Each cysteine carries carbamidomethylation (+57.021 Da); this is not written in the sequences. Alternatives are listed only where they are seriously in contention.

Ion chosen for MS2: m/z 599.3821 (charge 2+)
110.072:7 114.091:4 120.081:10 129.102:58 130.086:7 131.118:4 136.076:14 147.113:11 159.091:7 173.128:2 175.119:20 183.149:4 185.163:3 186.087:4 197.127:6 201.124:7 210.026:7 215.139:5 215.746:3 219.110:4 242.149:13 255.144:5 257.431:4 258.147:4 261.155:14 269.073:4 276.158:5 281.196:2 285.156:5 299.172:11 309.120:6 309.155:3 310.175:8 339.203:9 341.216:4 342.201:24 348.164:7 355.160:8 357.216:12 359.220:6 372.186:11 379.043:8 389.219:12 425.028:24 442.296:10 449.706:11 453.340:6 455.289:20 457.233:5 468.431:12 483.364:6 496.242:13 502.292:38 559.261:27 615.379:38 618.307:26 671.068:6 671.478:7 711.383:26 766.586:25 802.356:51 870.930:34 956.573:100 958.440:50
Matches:
1) LKDIIILQNK, 0.99
Elemental formula: C55H100N14O15
Calculated mass: 1196.7493 Da
Explained intensity: 39%
Bonds covered: 7 of 9
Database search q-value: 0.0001
Protein: Elongation factor Tu, chloroplastic (CHLRE_02g098450v5, A8I232)
Location: 173-182
Precursor neutral mass: 1196.750 Da
Order not fixed by the main ion series: L1-K2
Peak assignments: y(8) 956.573, y(1)-18 129.102, y(5) 615.379, y(4) 502.292, int(DII) 342.201, int(DIII) 455.289, y(2) 261.155, b(3) 357.216, y(3) 389.219, y(1) 147.113, y(3)-17 372.186, b(3)-18 339.203, y(1)-17 130.086, int(IIIL) 453.340

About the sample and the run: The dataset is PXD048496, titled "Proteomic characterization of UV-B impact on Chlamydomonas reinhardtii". The sample is from Chlamydomonas reinhardtii. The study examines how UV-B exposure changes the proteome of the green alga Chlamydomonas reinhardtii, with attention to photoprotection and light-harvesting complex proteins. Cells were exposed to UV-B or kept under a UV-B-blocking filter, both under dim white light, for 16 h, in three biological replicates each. Recorded for this sample: material: cells, membrane-enriched pellet; treatment: control (UV-B blocked); time: 16 h; medium: High Salt Medium. Digestion protease: trypsin. Acquired on Q Exactive HF.